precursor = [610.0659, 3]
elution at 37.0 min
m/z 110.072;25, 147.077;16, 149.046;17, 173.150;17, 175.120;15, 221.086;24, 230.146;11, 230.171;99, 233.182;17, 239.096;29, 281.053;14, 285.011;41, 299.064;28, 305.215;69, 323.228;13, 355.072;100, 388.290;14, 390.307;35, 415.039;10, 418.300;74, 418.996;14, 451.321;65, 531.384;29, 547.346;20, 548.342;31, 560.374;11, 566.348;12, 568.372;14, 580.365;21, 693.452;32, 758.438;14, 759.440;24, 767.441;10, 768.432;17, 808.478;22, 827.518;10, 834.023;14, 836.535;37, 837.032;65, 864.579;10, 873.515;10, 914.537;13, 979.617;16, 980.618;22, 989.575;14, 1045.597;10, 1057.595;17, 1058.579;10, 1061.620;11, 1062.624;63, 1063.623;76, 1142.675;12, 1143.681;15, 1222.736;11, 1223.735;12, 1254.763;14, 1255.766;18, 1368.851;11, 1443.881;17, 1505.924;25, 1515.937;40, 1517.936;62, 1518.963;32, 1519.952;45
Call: [TMTpro]-ILGK[TMTpro]DLEK[TMTpro]
Estimated probability: 0.99
Other candidates: none
Molecular formula: C65[13C]21H149N13[15N]6O22; Precursor mass error: +5.9 ppm; Intensity explained: 21%; Bonds covered: 6 of 7; From protein: Eukaryotic translation initiation factor 5B (Eif5b, Q05D44); Protein positions: 929-936; Measured neutral mass: 1827.176 Da; Order not shown by the fragments: G3-K4
Peak annotations: y1 at 451.32 | y2 at 580.37 | y3 at 693.45 | y4 at 808.48 | b1 at 418.30 | b2 at 531.38 | b5++ at 568.37 | a1 at 390.31 | cleaved tag at 305.22

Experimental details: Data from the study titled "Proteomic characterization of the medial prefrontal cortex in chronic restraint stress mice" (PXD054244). The sample was prepared from Mus musculus. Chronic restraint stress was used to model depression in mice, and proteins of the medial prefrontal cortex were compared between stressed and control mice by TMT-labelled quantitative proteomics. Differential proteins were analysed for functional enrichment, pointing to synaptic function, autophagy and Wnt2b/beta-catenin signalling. Sample details: material: medial prefrontal cortex. The digesting enzyme was trypsin. The measurements were made on Orbitrap Fusion Lumos.